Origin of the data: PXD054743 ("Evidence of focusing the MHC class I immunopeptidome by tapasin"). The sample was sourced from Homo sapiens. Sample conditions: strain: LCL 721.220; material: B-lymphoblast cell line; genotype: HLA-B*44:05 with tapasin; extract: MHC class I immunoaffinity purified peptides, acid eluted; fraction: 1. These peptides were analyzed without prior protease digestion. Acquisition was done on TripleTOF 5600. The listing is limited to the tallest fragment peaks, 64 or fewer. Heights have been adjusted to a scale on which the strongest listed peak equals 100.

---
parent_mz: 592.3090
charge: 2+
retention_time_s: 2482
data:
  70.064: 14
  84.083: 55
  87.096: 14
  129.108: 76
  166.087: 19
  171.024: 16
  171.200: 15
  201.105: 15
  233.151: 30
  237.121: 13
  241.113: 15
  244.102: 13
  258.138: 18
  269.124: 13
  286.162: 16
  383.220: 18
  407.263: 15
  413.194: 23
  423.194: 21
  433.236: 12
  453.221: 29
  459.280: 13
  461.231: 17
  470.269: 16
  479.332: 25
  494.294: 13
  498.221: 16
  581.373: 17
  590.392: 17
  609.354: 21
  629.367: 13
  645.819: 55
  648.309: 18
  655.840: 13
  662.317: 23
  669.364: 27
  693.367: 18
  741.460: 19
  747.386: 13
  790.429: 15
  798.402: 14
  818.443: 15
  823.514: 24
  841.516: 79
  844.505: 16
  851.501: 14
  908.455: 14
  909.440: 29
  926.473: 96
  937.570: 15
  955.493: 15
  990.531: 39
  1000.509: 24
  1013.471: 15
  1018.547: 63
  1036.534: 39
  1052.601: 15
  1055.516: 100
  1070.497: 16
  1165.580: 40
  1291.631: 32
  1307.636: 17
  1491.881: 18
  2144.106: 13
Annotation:
  166.087 y1
  669.364 y5
  798.402 y6
  926.473 y7
  1055.516 y8
  662.317 b5
  453.221 b7++
  1018.547 b8
  908.455 y7-H2O
  909.440 y7-NH3
  498.221 b4-NH3
  1000.509 b8-H2O
  990.531 a8
Candidate peptides:
- KEQEFRSIF (confidence 99%)
Formula: C54H82N14O16
Precursor mass error: +0.1 ppm
Explained intensity: 31%
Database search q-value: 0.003
Precursor neutral mass: 1182.603 Da